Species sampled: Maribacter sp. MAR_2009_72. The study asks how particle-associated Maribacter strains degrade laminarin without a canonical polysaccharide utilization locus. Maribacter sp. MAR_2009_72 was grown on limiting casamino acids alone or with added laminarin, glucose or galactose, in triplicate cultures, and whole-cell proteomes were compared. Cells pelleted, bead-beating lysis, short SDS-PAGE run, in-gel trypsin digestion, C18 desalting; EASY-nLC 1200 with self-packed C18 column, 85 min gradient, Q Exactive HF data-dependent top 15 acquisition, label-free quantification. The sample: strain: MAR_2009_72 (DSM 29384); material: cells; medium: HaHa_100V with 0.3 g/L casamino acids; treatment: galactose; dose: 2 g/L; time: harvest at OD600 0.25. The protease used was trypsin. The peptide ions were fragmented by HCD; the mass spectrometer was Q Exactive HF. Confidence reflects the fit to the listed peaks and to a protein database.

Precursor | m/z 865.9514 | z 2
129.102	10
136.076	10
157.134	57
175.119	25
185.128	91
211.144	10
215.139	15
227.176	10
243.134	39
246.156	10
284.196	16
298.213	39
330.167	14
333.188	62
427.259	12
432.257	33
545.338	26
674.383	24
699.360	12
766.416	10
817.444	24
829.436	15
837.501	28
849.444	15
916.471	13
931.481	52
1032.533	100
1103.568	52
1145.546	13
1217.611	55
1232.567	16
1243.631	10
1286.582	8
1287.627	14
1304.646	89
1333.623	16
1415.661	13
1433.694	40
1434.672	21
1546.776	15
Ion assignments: {"a2": 157.134, "y1": 175.119, "b2": 185.128, "internal LE-CO": 215.139, "internal IL": 227.176, "internal LE": 243.134, "y2": 246.156, "b3": 298.213, "internal LES": 330.167, "b4": 427.259, "b7": 699.360, "y7": 817.444, "y8": 931.481, "y9": 1032.533, "y10": 1103.568, "y11": 1217.611, "y12-NH3": 1287.627, "y12": 1304.646, "y13": 1433.694, "y14": 1546.776}
Top candidate: AILESNATNEELVTAR
Conf.: 99%
Could also be: none close
Explained intensity: 68% | Backbone bonds with an ion: 10 of 15 | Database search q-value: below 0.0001 | Source protein: Chromosome partitioning protein ParA (V1I91_13555, A0ABU7IVT3) | Measured neutral mass: 1729.888 Da